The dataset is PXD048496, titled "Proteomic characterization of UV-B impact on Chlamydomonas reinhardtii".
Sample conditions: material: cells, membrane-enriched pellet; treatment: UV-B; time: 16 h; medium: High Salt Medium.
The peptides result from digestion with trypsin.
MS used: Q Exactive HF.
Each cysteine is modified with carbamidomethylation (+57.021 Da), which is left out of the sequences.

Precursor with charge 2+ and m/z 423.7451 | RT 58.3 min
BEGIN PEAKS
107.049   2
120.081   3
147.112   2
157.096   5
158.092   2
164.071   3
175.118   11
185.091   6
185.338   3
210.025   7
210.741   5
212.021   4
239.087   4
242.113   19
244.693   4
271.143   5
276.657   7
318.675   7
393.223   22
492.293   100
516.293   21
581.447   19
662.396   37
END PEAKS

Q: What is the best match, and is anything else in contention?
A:
1. SPLGVAFR (prob. 0.90)
2. SPGLVAFR (prob. 0.05)

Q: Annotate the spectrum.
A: 120.081 [immonium F], 157.096 [a_2], 158.092 [y_1-NH3], 175.118 [y_1], 185.091 [b_2], 393.223 [y_3], 492.293 [y_4], 662.396 [y_6]

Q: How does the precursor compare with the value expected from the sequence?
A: With a calculated m/z of 423.7452, the error comes to -0.3 ppm.

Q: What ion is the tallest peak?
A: m/z 492.293 is identified as y_4, representing the last 4 residues (VAFR), charge 1+.

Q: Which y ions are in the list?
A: y1, y3, y4 and y6.

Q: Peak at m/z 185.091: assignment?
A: m/z 185.091 = b_2; the first 2 residues (SP), charge 1+.